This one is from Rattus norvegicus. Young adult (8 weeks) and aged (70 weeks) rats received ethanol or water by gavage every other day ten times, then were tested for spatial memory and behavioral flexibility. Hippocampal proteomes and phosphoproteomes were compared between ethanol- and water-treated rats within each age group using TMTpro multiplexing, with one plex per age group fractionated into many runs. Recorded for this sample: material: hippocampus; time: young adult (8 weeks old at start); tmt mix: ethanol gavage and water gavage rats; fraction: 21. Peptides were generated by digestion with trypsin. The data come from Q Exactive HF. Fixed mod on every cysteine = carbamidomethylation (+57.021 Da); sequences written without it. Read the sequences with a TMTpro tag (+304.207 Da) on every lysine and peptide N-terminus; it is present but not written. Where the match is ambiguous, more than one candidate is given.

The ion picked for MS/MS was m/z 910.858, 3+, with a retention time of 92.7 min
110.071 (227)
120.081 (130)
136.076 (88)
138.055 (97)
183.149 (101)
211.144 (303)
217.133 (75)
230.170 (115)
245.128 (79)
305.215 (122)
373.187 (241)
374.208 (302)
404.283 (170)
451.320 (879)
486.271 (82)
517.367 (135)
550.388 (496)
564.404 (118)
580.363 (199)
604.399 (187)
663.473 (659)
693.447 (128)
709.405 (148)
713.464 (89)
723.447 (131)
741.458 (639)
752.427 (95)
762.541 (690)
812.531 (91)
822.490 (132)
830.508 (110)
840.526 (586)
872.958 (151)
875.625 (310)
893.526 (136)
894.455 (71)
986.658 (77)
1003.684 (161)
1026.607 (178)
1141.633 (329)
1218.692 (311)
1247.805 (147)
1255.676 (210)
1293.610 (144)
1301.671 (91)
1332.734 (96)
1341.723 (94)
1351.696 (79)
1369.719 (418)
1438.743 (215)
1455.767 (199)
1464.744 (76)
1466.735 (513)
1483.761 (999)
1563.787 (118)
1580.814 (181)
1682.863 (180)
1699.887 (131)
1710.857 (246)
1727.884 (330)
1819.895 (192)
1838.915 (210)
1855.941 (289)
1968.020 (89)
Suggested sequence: VISHVWDNNNPFQIVLVK
Est. probability: 0.99
PTMs: only the fixed ones | Explained intensity: 75% | Bonds covered: 17 of 17 | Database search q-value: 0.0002 | Protein: Phosphatidylinositol 4,5-bisphosphate 3-kinase catalytic subunit beta isoform (Pik3cb, A6I2C5) | Protein positions: 322-339 | Protein's organism: Rattus norvegicus | Neutral mass: 2729.552 Da | Order taken from the database: none
Matched peaks:
* 110.071 = imm(H)
* 120.081 = imm(F)
* 217.133 = internal PF-CO
* 245.128 = internal PF
* 305.215 = tag ion
* 373.187 = internal PFQ
* 404.283 = b1
* 451.320 = y1
* 486.271 = internal PFQI
* 517.367 = b2
* 550.388 = y2
* 604.399 = b3
* 663.473 = y3
* 713.464 = a4
* 723.447 = b4-H2O
* 741.458 = b4
* 762.541 = y4
* 812.531 = a5
* 840.526 = b5
* 875.625 = y5
* 986.658 = y6-NH3
* 1003.684 = y6
* 1026.607 = b6
* 1141.633 = b7
* 1247.805 = y8
* 1255.676 = b8
* 1341.723 = a9
* 1351.696 = b9-H2O
* 1369.719 = b9
* 1455.767 = a10
* 1466.735 = b10-NH3
* 1483.761 = b10
* 1563.787 = b11-NH3
* 1580.814 = b11
* 1699.887 = a12
* 1710.857 = b12-NH3
* 1727.884 = b12
* 1838.915 = b13-NH3
* 1855.941 = b13